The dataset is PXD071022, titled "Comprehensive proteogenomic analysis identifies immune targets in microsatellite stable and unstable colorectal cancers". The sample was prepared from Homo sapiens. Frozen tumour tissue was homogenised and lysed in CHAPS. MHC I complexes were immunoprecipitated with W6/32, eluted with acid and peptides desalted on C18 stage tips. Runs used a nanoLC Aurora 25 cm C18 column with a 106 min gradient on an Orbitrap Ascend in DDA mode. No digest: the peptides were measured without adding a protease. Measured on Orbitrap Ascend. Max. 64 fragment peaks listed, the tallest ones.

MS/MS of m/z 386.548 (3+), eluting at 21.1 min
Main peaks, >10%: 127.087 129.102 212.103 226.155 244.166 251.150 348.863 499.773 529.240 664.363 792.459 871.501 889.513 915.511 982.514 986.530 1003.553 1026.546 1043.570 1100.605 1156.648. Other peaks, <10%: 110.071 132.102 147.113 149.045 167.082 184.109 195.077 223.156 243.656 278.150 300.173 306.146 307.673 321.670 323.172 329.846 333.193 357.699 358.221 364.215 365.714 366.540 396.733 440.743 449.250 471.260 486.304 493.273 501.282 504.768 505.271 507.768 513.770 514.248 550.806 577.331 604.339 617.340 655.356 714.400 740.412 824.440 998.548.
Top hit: GPNPKSSRTTL
Match confidence: 99%
Modified residues: none | Elemental formula: C48H84N16O17 | Protein: Nucleolar transcription factor 1 (UBTF, P17480) | Species: Homo sapiens | Order not shown by the fragments: S7-R8
Peak identities:
ion	m/z
y1+	132.10
y5+	577.33
y6+	664.36
y7+	792.46
y7++	396.73
y8+	889.51
y9+	1003.55
y10+	1100.61
y10++	550.81
b8+	824.44
b10++	513.77
y8-H2O+	871.50
y9-NH3+	986.53
y9-H2O++	493.27
b10-H2O++	504.77
a2+	127.09
int(PN-CO)	184.11
int(PN)	212.10
int(PK)	226.16